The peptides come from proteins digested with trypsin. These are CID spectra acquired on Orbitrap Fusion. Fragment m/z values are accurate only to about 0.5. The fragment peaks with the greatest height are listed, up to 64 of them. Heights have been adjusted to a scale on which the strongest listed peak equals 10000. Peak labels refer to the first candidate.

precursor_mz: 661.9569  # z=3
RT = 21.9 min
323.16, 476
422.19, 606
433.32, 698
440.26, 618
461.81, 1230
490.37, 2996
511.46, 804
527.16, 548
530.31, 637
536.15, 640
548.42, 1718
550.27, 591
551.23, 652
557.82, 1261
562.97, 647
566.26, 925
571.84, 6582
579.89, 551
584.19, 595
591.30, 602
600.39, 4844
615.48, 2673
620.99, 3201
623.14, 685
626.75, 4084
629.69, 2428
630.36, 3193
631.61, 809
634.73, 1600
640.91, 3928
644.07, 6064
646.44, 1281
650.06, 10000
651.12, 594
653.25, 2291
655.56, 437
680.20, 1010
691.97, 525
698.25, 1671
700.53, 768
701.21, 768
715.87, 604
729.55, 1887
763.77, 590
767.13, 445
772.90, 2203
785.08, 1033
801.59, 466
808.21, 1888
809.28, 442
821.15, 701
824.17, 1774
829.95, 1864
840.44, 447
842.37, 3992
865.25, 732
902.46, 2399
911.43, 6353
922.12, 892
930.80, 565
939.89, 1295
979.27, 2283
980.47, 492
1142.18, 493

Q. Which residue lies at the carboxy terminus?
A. That is serine (S).

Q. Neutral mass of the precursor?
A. Neutral mass = 3 × (m/z − 1.00728) = 1982.849 Da.

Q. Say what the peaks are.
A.
440.26: y5
461.81: b8^2
490.37: b9^2
527.16: y6
548.42: b4
566.26: y7-H2O
571.84: b10^2
584.19: y7
591.30: b11-H2O^2
600.39: b11^2
623.14: y8-H2O
634.73: b12-H2O^2
640.91: y8
644.07: b12^2
680.20: y9-H2O
698.25: y9
729.55: b15^2
763.77: b16-H2O^2
772.90: b16^2
785.08: y10
808.21: b6
809.28: b6+i
829.95: b18^2
842.37: y11
865.25: b7
902.46: b19-H2O^2
911.43: b19^2
922.12: b8
939.89: b20^2
979.27: b9
980.47: b9+i

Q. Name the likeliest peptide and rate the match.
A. (+229.16)-SSGSPYGGGYGSGGGSGGYGS [0.99]

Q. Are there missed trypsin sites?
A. None were missed.